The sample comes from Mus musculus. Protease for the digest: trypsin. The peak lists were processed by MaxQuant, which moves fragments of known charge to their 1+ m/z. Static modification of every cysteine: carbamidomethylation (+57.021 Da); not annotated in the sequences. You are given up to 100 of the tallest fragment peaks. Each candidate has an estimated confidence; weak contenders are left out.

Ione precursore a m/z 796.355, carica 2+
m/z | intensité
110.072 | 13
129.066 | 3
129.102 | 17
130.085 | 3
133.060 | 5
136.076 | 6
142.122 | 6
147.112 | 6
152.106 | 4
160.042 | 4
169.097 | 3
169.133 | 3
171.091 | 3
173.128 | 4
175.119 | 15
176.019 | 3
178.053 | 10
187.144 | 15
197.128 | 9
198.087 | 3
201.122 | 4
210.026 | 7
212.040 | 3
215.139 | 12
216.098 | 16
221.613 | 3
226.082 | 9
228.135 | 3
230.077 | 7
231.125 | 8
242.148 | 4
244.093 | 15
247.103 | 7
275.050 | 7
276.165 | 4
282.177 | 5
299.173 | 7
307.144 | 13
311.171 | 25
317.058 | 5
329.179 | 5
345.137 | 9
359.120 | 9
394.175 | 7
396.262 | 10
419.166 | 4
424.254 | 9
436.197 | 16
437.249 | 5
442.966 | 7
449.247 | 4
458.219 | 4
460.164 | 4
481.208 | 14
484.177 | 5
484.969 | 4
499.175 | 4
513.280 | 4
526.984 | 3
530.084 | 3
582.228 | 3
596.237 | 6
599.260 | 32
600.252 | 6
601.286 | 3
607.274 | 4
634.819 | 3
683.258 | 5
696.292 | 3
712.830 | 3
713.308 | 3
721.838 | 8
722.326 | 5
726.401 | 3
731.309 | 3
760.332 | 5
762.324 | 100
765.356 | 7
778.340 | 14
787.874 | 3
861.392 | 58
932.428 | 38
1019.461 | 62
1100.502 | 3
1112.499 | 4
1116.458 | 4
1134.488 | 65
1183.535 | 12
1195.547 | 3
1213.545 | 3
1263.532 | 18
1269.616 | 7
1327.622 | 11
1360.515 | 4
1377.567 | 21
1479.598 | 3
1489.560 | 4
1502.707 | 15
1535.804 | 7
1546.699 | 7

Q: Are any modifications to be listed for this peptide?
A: No.

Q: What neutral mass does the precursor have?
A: A neutral mass of 1590.695 Da follows from (m/z − 1.00728) × 2.

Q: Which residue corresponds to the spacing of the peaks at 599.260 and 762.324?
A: That is a gap of 163.064, so it matches tyrosine (Y) (residue mass 163.063).

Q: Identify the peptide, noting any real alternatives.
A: {"LTNEDSAVYYCTR": "99%"}

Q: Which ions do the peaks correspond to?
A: y1 at 175.119, y2 at 276.165, y3 at 436.197, y4 at 599.260, y5 at 762.324, y6 at 861.392, y7 at 932.428, y8 at 1019.461, y9 at 1134.488, y10 at 1263.532, y11 at 1377.567, b2 at 215.139, b3 at 329.179, y3-NH3 at 419.166, y4-NH3 at 582.228, b2-H2O at 197.128, b3-H2O at 311.171, b7-H2O at 713.308, a2 at 187.144, int. TN-H2O at 198.087, int. TN at 216.098, int. NE-H2O at 226.082, int. NE at 244.093, int. NED at 359.120, int. TNED at 460.164, imm(Y) at 136.076

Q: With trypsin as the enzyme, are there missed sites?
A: No.

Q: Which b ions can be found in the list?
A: b2 and b3.

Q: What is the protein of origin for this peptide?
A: Anti-deoxynivalenol scFv lambda heavy chain variable region (Q8CGS2), residues 88 to 100 (other genes whose proteins hold it: 2).